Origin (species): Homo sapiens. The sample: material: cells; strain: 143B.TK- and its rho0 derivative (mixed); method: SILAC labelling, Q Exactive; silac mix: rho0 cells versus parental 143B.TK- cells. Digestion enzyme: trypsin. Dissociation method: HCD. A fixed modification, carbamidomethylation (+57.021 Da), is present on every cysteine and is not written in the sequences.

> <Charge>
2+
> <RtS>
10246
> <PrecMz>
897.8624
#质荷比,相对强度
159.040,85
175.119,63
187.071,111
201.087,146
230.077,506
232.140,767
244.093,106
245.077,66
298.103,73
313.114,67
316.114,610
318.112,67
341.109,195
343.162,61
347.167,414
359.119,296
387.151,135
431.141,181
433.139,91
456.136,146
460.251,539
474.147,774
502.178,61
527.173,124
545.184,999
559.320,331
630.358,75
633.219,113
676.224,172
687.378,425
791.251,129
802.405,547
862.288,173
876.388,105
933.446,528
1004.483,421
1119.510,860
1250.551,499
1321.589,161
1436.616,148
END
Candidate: [+43.0058]-DAEDAMDAMDGAVLDGR
Chance of being right: 0.90
Mods: carbamylation on the N-terminus
Error: -5.2 ppm
Bonds covered: 16 of 16
Source protein: Serine/arginine-rich splicing factor 2 (SRSF2, Q01130)
Protein's organism: Homo sapiens
Peaks accounted for: 175.119 y1+; 232.140 y2+; 347.167 y3+; 460.251 y4+; 559.320 y5+; 630.358 y6+; 687.378 y7+; 802.405 y8+; 933.446 y9+; 1004.483 y10+; 1119.510 y11+; 1250.551 y12+; 1321.589 y13+; 1436.616 y14+; 159.040 b1+; 230.077 b2+; 359.119 b3+; 474.147 b4+; 545.184 b5+; 676.224 b6+; 791.251 b7+; 862.288 b8+; 341.109 b3-H2O+; 456.136 b4-H2O+; 527.173 b5-H2O+; 187.071 int(DA); 201.087 int(AE); 244.093 int(DGA); 245.077 int(ED); 298.103 int(AED-H2O); 316.114 int(AED); 318.112 int(DAM); 343.162 int(DGAV); 387.151 int(AEDA); 433.139 int(DAMD)